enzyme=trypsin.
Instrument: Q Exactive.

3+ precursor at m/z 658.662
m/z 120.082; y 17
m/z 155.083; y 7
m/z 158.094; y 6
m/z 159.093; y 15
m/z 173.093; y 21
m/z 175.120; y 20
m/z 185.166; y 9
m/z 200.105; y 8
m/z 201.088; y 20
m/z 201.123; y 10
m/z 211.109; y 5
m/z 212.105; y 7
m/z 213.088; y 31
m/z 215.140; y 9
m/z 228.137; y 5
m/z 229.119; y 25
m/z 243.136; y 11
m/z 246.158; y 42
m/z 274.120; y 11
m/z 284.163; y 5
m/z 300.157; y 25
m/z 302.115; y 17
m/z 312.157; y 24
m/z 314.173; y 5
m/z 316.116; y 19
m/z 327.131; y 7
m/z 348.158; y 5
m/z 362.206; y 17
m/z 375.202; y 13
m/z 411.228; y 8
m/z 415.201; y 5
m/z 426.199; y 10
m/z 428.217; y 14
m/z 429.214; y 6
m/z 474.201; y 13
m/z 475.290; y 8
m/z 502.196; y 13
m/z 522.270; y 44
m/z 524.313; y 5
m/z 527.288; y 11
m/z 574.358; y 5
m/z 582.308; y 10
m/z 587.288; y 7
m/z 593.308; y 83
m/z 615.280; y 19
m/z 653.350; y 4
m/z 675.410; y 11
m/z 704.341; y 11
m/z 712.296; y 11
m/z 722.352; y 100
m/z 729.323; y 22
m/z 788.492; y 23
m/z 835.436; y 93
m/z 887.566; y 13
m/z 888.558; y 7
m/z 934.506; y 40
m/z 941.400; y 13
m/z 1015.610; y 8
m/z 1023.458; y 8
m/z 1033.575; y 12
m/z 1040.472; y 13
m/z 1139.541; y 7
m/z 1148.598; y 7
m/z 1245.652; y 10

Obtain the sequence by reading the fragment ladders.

For precursor m/z 658.662 and charge 3+: neutral mass 1972.964 Da.

The y series goes from the C-terminus, and its starting value is water plus a proton (19.018):
y1 175.120: +156.102 = R
y2 246.158: +71.038 = A
y3 375.202: +129.044 = E
y4 522.270: +147.068 = F
y5 593.308: +71.038 = A
y6 722.352: +129.044 = E
y7 835.436: +113.084 = L/I
y8 934.506: +99.070 = V
y9 1033.575: +99.069 = V
y10 1148.598: +115.023 = D
y11 1245.652: +97.054 = P
MH+ minus the last y ion: 728.32 = residues not identified by this step

b series, reading in from the N-terminus, initial value a proton (1.007):
b2 201.088: +200.081 = tentatively A + E, order unknown
b3 316.116: +115.028 = D
b4 502.196: +186.080 = W
b5 615.280: +113.084 = L/I
b6 729.323: +114.043 = N
b8 941.400: +212.077 = tentatively D + P, order unknown
b9 1040.472: +99.072 = V
b10 1139.541: +99.069 = V

Together the steps give <200.081>DWLNPDVVLEAFEAR, with each open stretch written as its mass. Read L as L or I.

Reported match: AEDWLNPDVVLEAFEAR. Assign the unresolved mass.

AE weighs 200.080, for the gap of 200.081.
Whole peptide: calculated 1972.953 Da, measured 1972.964.

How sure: 99%
Labelled peaks:
F immonium 120.082
y1-NH3 158.094
W immonium 159.093
a2 173.093
y1 175.120
b2 201.088
NP internal 212.105
PD internal 213.088
LE-CO internal 215.140
LN internal 228.137
LE internal 243.136
y2 246.158
DW-CO internal 274.120
DW internal 302.115
PDV internal 312.157
DVV internal 314.173
b3 316.116
NPD internal 327.131
EAF internal 348.158
y3 375.202
PDVV internal 411.228
DWL internal 415.201
NPDV internal 426.199
a4 474.201
b4 502.196
y4 522.270
PDVVL internal 524.313
a5 587.288
y5 593.308
b5 615.280
PDVVLE internal 653.350
y6-H2O 704.341
b6-NH3 712.296
y6 722.352
b6 729.323
y7 835.436
y8 934.506
b8 941.400
b9-NH3 1023.458
y9 1033.575
b9 1040.472
b10 1139.541
y10 1148.598
y11 1245.652